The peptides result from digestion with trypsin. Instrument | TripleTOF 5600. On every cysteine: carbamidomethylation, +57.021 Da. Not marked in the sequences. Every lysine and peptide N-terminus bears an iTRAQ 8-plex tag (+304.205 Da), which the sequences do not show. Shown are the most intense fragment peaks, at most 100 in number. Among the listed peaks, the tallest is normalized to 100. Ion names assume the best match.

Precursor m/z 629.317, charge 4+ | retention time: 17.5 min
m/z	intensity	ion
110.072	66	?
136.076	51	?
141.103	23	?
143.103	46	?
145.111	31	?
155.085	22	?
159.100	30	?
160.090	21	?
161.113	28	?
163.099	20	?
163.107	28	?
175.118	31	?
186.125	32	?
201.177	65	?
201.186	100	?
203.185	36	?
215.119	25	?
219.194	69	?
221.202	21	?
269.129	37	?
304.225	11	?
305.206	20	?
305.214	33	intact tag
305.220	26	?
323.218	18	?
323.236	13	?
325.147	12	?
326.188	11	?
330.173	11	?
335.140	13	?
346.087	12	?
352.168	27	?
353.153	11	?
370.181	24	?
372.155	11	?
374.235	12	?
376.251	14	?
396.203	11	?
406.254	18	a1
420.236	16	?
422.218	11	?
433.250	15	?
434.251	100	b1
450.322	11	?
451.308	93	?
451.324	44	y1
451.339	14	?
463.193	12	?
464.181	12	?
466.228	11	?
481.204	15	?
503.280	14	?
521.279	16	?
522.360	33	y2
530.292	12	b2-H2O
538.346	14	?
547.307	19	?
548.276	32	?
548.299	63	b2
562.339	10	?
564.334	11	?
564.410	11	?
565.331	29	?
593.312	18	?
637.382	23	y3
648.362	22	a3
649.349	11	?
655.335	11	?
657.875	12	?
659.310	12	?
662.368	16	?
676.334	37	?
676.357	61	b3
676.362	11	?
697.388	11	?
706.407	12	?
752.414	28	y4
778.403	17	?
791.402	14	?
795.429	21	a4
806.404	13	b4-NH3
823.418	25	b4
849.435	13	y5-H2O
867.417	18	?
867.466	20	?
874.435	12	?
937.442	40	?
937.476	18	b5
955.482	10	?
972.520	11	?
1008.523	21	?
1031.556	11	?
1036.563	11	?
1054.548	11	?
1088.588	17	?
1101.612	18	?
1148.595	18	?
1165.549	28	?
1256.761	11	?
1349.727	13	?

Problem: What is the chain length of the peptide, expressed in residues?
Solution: Number of residues: 17.

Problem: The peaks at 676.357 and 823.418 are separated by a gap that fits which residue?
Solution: gap=147.061; residue=phenylalanine (F); residue mass=147.068

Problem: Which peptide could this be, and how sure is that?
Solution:
1. ENQFNVEPGNTLDDDAK | high, 99%

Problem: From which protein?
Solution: SLH domain-containing protein (Ahy_B05g073956, A0A444YXI4), residues 277 to 293; the same sequence is also encoded elsewhere (other genes: 1).